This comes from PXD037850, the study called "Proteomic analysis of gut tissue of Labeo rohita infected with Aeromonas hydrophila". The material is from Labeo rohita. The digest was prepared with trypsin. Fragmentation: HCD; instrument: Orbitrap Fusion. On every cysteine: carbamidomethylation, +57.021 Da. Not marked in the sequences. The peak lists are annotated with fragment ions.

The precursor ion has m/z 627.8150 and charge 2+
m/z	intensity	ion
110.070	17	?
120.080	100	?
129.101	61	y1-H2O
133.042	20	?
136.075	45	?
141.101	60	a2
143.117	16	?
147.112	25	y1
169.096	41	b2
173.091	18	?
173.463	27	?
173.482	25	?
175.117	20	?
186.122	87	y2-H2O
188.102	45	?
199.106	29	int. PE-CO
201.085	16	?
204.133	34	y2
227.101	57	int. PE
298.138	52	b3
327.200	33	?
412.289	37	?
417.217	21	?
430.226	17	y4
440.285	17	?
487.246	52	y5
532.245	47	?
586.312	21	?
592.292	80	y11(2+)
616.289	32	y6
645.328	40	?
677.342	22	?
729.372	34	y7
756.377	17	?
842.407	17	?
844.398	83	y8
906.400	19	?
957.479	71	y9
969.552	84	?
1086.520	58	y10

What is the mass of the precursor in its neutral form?
1253.615 Da, obtained as 2 × (m/z − 1.00728).

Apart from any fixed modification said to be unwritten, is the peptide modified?
No modification to report.

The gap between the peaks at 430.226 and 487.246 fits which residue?
The step is 57.020; glycine (G) has residue mass 57.021 and matches it.

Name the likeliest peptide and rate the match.
APEIDIEGPEGK (99%)